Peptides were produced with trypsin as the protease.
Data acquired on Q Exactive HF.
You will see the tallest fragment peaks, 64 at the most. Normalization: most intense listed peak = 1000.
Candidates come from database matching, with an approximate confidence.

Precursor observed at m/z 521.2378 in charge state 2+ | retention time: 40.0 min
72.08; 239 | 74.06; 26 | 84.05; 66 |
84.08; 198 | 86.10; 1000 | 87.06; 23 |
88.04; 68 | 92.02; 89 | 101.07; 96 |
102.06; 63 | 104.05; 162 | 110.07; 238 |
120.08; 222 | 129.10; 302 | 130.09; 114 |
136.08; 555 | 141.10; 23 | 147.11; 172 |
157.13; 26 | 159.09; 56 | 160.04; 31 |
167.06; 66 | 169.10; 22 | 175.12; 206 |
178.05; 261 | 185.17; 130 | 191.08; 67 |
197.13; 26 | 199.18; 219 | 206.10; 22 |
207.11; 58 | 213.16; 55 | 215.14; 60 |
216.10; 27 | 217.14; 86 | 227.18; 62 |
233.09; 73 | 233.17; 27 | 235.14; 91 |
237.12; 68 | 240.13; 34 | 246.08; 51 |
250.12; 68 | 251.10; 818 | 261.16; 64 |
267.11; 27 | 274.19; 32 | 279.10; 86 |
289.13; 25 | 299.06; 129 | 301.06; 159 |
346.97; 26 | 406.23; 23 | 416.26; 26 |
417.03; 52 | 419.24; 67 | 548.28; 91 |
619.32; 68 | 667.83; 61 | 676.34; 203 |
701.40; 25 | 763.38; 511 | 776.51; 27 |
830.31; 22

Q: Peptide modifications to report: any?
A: No, none.

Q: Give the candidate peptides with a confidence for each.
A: DYSGAEIMR [very high, 99%]

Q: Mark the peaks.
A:
Imm-L/I 86.10
a2 251.10
Imm-Y 136.08
y7 763.38
y1 175.12
y6 676.34
Imm-M 104.05
y4 548.28
b2 279.10
a1 88.04
y5 619.32
y3 419.24
Imm-E-H2O 84.05
Imm-E 102.06
int SGA 216.10
y2-NH3 289.13

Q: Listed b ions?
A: b2.

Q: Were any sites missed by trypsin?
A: None.